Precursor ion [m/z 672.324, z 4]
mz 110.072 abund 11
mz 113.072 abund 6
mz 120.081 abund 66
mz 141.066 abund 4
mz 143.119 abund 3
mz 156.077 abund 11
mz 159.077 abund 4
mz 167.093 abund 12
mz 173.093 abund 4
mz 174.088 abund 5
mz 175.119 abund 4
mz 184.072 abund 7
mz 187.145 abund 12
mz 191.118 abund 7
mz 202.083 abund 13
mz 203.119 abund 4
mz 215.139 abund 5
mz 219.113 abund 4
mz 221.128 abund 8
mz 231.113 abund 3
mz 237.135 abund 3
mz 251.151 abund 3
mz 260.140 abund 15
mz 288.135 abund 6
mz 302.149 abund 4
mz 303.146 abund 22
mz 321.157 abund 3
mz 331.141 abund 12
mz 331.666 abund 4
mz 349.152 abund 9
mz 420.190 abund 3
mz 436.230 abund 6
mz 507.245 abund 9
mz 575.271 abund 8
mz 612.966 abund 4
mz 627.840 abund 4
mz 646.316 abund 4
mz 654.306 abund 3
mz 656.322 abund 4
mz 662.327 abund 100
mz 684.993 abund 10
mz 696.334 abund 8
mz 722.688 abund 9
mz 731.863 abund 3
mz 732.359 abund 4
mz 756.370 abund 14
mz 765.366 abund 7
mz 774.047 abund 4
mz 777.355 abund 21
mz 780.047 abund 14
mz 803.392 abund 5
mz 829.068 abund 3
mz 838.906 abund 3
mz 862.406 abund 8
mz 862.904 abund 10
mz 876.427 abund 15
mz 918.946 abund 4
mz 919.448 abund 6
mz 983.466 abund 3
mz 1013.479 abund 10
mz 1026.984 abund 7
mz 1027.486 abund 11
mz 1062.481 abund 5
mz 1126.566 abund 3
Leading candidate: GTFSQLSELH(cam)C(cam)DKLHVDPENFR (confidence 75%)
Annotated peaks:
ion	m/z
imm H	110.07
imm F	120.08
b2-H2O	141.07
b2	159.08
y1	175.12
HV internal	237.14
LH internal	251.15
b3-H2O	288.14
y5^2	331.67
y3	436.23
y8^2	507.25
y13^3	575.27
y14^3	612.97
y10^2	627.84
y5	662.33
y16^3	684.99
y17^3	722.69
y12^2	765.37
y6	777.36
y13^2	862.41
y13^2 M+1	862.90
y7	876.43
y14^2	918.95
y14^2 M+1	919.45
y15^2	983.47
y8	1013.48
y16^2	1026.98
y16^2 M+1	1027.49
y9	1126.57

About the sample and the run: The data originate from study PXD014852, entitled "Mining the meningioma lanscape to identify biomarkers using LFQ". Species: Homo sapiens. Label-free global proteomics of surgically resected meningioma tissue and non-tumor controls (dura and arachnoid mater) from individual patients, analysed by WHO grade and radiological parameters to find prognostic markers. This deposit contains a single run from a meningioma tissue sample. Experimental condition: material: brain tumor tissue; clinical group: meningioma. enzyme=trypsin. The fragmentation method was HCD, and the measurements were made on Q Exactive.